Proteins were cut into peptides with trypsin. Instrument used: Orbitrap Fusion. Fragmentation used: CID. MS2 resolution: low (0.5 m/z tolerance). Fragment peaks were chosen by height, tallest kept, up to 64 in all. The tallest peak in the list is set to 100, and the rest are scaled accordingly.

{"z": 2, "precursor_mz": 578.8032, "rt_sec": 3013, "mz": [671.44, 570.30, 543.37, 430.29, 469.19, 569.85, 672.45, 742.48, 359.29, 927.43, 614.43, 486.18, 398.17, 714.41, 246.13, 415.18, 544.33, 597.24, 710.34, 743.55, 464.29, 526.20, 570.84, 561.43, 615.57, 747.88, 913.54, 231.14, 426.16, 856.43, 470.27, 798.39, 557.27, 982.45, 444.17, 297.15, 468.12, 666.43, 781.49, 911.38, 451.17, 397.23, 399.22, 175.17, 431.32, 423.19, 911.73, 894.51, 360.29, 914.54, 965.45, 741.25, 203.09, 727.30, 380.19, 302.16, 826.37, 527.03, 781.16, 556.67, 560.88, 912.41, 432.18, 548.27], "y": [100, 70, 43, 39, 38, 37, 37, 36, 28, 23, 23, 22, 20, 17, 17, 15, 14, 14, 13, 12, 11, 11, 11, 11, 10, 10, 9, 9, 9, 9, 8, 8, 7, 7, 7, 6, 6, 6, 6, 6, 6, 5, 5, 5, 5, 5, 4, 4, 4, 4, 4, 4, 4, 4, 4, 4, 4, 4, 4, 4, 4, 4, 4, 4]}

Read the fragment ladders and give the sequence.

Precursor m/z 578.8032, charge 2+, neutral mass 1155.592 Da.

y ions in order from the C-terminus, measured from water plus a proton (19.018):
y1 175.17: +156.15 = R
y2 246.13: +70.96 = A
y3 359.29: +113.16 = L/I
y4 430.29: +71.00 = A
y5 543.37: +113.08 = L/I
y6 614.43: +71.06 = A
y7 671.44: +57.01 = G
y8 742.48: +71.04 = A
y9 856.43: +113.95 = N
y10 913.54: +57.11 = G
MH+ minus the last y ion: 243.06 = maybe D + K/Q, or E + N, or G + W, or R + S; order not shown

b ladder as read from the N-terminus, with a proton (1.007) as the base:
b(n) 415.18: +414.17 = unidentified residues
b(n) 486.18: +71.00 = A
b(n) 727.30: +241.12 = maybe K/Q + L/I; order not shown
b(n) 798.39: +71.09 = A
b(n) 911.38: +112.99 = L/I
b(n) 982.45: +71.07 = A
Remaining mass between the last b ion and MH+ - H2O: 156.14 = R

These steps get as far as {243.06}GNAGALALAR, leaving the gaps open. Read L as L or I.

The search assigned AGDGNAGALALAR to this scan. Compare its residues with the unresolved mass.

The gap of 243.06 is AGD, calculated 243.086.
Calculated mass 1155.600 Da; observed 1155.592 Da.

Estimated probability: 0.99
Peaks accounted for:
m/z 175.17: y1
m/z 246.13: y2
m/z 359.29: y3
m/z 360.29: y3 13C
m/z 397.23: b5-H2O
m/z 398.17: b5-NH3
m/z 399.22: b5-NH3 13C
m/z 415.18: b5
m/z 430.29: y4
m/z 431.32: y4 13C
m/z 468.12: b6-H2O
m/z 469.19: b6-NH3
m/z 470.27: b6-NH3 13C
m/z 486.18: b6
m/z 526.20: b7-NH3
m/z 527.03: b7-NH3 13C
m/z 543.37: y5
m/z 544.33: y5 13C
m/z 569.85: precursor-H2O 2+
m/z 597.24: b8-NH3
m/z 614.43: y6
m/z 615.57: y6 13C
m/z 671.44: y7
m/z 672.45: y7 13C
m/z 710.34: b9-NH3
m/z 727.30: b9
m/z 742.48: y8
m/z 743.55: y8 13C
m/z 798.39: b10
m/z 856.43: y9
m/z 894.51: b11-NH3
m/z 911.38: b11
m/z 913.54: y10
m/z 914.54: y10 13C
m/z 965.45: b12-NH3
m/z 982.45: b12